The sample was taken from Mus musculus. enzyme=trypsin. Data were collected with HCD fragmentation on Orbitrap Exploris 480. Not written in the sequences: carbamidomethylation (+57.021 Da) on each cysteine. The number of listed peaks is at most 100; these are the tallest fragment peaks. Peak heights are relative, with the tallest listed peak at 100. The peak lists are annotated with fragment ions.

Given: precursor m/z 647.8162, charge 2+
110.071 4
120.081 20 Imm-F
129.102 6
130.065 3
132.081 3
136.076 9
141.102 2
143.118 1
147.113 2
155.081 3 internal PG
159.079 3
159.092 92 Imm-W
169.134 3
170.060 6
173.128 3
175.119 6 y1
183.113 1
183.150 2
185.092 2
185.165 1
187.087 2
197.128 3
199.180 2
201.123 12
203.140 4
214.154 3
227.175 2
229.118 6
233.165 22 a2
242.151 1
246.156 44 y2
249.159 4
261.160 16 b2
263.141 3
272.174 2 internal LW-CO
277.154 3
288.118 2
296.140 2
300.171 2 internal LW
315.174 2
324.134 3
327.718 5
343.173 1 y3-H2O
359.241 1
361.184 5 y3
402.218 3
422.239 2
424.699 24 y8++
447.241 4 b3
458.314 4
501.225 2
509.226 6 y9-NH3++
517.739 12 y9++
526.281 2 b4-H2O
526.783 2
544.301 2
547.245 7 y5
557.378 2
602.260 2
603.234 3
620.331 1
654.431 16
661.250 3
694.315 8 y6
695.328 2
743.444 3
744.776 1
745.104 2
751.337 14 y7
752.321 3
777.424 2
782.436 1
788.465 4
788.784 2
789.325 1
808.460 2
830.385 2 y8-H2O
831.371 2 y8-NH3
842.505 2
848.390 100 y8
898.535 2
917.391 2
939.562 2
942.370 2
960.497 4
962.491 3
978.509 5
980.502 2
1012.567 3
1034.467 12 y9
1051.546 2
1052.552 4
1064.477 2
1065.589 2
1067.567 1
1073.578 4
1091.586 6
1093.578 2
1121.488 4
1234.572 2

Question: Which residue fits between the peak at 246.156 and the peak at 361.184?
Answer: Delta = 115.028; match: asparagine (N) with deamidation (residue mass 115.027).

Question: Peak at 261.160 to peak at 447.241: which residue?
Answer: Gap: 186.081 | Match: tryptophan (W) | Residue mass: 186.079

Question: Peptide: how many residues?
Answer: 11 residues.

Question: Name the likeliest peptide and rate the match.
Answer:
- FLWPGFGEN[+0.9840]AR (prob. 0.99)